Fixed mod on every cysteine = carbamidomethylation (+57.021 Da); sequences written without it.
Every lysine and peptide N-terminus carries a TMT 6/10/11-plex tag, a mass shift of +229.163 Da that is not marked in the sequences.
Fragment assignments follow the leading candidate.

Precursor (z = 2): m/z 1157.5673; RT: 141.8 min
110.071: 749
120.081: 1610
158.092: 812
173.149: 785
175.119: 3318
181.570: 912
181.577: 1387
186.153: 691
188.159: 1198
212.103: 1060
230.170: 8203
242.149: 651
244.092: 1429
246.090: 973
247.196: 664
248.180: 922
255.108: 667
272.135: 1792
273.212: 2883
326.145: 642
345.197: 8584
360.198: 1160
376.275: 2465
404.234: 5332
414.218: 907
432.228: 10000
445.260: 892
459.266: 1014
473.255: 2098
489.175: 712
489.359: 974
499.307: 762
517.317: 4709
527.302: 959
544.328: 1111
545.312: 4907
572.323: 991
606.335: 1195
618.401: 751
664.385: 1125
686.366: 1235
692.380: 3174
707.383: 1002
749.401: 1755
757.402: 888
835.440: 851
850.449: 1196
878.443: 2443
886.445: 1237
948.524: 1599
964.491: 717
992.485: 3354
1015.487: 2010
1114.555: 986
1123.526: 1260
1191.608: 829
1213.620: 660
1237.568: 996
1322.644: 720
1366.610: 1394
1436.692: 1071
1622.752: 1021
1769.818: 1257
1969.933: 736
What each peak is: y1 at 175.119, y3 at 360.198, y4 at 459.266, y5 at 606.335, y6 at 707.383, y7 at 835.440, y8 at 948.524, y10 at 1191.608, y11 at 1322.644, y12 at 1436.692, y14 at 1622.752, y15 at 1769.818, y17 at 1969.933, b1 at 345.197, b2 at 432.228, b3 at 545.312, b4 at 692.380, b5 at 749.401, b6 at 878.443, b7 at 992.485, b8 at 1123.526, b9 at 1237.568, b10 at 1366.610, y1-NH3 at 158.092, y2-NH3 at 272.135, b2-H2O at 414.218, b3-H2O at 527.302, a2 at 404.234, a3 at 517.317, a4 at 664.385, a6 at 850.449, a7 at 964.491, internal LQ at 242.149, internal EN at 244.092, internal NM at 246.090, internal ENMN at 489.175, F immonium at 120.081, intact tag at 230.170
Candidates:
* DSIFGENMNELQTFVANR (confidence 0.99)
PTMs: only the fixed ones | Calculated monoisotopic mass: 2313.1262 Da | Share of listed intensity explained: 74% | Species: Mus musculus | Observed mass: 2313.120 Da

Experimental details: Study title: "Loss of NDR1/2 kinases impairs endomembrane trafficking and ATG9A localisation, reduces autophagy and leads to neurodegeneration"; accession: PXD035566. organism=Mus musculus. Conditions of this sample: strain: C57BL/6J background; material: hippocampus; time: postnatal day 20; extract: total proteome (phospho-enrichment flow-through), high-pH reversed-phase fraction; tmt mix: 5 control and 5 Ndr1/2 double knockout hippocampi; fraction: high-pH fraction 4. Enzymatic digestion was performed using trypsin. Spectra from Orbitrap Eclipse, fragmentation method HCD.